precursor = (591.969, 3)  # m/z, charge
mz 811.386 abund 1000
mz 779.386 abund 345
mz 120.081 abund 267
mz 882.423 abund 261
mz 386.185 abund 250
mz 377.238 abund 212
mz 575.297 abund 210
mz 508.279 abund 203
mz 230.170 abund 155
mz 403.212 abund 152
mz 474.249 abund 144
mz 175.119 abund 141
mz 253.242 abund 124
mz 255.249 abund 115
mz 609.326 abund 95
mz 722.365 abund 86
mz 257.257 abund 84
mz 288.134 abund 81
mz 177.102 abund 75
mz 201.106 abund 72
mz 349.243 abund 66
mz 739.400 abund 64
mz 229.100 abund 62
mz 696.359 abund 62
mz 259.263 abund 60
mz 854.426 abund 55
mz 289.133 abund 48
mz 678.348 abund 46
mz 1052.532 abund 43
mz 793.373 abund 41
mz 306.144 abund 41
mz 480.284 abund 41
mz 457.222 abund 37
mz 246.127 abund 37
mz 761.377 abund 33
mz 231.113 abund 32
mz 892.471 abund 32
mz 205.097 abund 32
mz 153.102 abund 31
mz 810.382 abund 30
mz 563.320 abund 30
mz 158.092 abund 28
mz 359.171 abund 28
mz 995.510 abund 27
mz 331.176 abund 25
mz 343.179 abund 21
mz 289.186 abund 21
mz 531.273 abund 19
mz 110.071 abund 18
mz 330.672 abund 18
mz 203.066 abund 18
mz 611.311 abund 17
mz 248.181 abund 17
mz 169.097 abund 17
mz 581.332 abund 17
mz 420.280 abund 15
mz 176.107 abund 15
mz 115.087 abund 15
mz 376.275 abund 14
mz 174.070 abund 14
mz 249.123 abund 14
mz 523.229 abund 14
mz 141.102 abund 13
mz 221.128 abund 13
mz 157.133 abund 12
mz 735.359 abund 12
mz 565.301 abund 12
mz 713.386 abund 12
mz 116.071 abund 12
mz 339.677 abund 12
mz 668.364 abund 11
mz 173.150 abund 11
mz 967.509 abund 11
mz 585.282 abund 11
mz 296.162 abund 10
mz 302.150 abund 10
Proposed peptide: (+229.16)-FMTSDALGFTAPMR - secure
Mods: a TMT 6/10/11-plex tag on the N-terminus | Elemental formula: C76[13C]4H125N18[15N]O22S2 | Theoretical neutral mass: 1772.8793 Da | Matched intensity: 83% | Backbone bonds with an ion: 12 of 13 | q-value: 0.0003 | Measured neutral mass: 1772.885 Da
Marked peaks: imm F 120.081, internal AP-CO 141.102, y_1-NH3 158.092, internal AP 169.097, y_1 175.119, internal GF-CO 177.102, internal PM-CO 201.106, internal SD 203.066, internal GF 205.097, internal FT-CO 221.128, internal PM 229.100, cleaved tag 230.170, internal FT-H2O 231.113, internal FT 249.123, internal GFT-H2O 288.134, y_2-NH3 289.133, internal GFT 306.144, a_1 349.243, b_1 377.238, y_3-NH3 386.185, y_3 403.212, y_4-NH3 457.222, y_4 474.249, a_2 480.284, b_2 508.279, y_5 575.297, a_3 581.332, b_3 609.326, a_4 668.364, b_4-H2O 678.348, b_4 696.359, y_6 722.365, y_7-H2O 761.377, y_7 779.386, b_5-H2O 793.373, b_5 811.386, a_6 854.426, b_6 882.423, y_8 892.471, a_7 967.509, b_7 995.510, b_8 1052.532

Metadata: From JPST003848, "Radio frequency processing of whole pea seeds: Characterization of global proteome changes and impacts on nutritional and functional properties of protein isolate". Origin (species): Lathyrus oleraceus subsp. oleraceus. Recorded for this sample: material: seed protein isolate. The protease here was trypsin. Mass spectrometer used: Q Exactive.